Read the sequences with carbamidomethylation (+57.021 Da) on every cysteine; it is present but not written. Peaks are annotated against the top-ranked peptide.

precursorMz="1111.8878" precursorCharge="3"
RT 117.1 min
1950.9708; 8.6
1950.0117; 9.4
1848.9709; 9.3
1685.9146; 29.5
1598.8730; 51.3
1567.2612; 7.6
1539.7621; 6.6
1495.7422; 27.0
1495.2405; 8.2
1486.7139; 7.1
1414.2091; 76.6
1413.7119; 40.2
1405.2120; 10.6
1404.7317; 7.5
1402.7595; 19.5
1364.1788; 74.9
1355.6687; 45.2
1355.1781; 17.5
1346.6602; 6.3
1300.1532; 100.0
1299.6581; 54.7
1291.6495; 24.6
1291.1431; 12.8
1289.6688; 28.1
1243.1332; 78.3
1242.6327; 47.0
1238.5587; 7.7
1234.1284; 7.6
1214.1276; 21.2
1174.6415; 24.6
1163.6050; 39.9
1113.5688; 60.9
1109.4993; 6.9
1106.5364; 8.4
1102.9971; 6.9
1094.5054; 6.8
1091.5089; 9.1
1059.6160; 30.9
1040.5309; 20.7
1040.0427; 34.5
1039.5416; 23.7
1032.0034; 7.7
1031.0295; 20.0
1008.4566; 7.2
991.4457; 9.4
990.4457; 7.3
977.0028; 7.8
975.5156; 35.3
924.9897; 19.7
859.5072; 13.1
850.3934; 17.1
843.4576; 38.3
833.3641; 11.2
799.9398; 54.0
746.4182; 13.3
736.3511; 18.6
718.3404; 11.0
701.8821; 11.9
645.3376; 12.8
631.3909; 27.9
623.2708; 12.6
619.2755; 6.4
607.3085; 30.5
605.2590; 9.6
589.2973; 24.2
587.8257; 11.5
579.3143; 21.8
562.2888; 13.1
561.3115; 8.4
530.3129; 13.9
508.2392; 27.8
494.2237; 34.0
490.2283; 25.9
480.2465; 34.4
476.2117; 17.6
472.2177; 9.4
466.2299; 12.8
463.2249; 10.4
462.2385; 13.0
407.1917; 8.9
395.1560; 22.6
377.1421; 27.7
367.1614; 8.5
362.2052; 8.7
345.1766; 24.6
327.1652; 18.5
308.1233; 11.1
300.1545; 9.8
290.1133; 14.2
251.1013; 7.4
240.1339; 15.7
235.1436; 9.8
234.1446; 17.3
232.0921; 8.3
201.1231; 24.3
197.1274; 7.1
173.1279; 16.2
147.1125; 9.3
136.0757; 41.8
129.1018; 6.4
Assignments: [(129.10, "y1-H2O"), (136.08, "imm(Y)"), (147.11, "y1"), (173.13, "a2"), (197.13, "PV internal"), (201.12, "b2"), (232.09, "SGS internal"), (234.14, "y2"), (240.13, "b3-H2O"), (251.10, "SY internal"), (290.11, "GSY-H2O internal"), (308.12, "GSY internal"), (327.17, "b4-H2O"), (345.18, "b4"), (362.21, "y3"), (395.16, "SGSY internal"), (407.19, "GSYV internal"), (480.25, "a5"), (490.23, "b5-H2O"), (508.24, "b5"), (530.31, "y9^2+"), (579.31, "y10-NH3^2+"), (587.83, "y10^2+"), (589.30, "b6-H2O"), (607.31, "b6"), (631.39, "y5"), (645.34, "y11^2+"), (701.88, "y12^2+"), (718.34, "b7-H2O"), (736.35, "b7"), (746.42, "y6"), (799.94, "y14^2+"), (833.36, "b8-NH3"), (843.46, "y15^2+"), (850.39, "b8"), (859.51, "y7"), (924.99, "y16^2+"), (975.52, "y17^2+"), (990.45, "b10-H2O"), (991.45, "b10-NH3"), (1008.46, "b10"), (1031.03, "y18-NH3^2+"), (1039.54, "y18^2+"), (1040.04, "y18^2+ 13C"), (1059.62, "y9"), (1091.51, "b11-H2O"), (1109.50, "b11"), (1163.61, "y20^2+"), (1174.64, "y10"), (1214.13, "y21^2+"), (1234.13, "y22-NH3^2+"), (1238.56, "b12-H2O"), (1242.63, "y22^2+"), (1243.13, "y22^2+ 13C"), (1289.67, "y11"), (1291.14, "y23-NH3^2+"), (1291.65, "y23-NH3^2+ 13C"), (1299.66, "y23^2+"), (1300.15, "y23^2+ 13C"), (1355.18, "y24-H2O^2+"), (1355.67, "y24-NH3^2+"), (1364.18, "y24^2+"), (1402.76, "y12"), (1405.21, "y25-NH3^2+"), (1413.71, "y25^2+"), (1414.21, "y25^2+ 13C"), (1495.24, "y26^2+"), (1495.74, "y26^2+ 13C"), (1567.26, "y28^2+"), (1598.87, "y14"), (1685.91, "y15"), (1848.97, "y16"), (1950.01, "y17")]
Proposed peptides:
1. LSGSYVENGTTFQTYSPVIDDSLLDRLQSK | 99%
Formula: C146H229N37O52
Calculated mass: 3332.6412 Da
Mass error: +0.1 ppm
Share of listed intensity explained: 83%
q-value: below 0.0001
Order taken from the database: L1-S2, G3-S4, P17-V18, S22-L23, R26-L27

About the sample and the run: Enzyme used for proteolysis: trypsin. Precursors were fragmented using HCD; instrument: Orbitrap Exploris 480.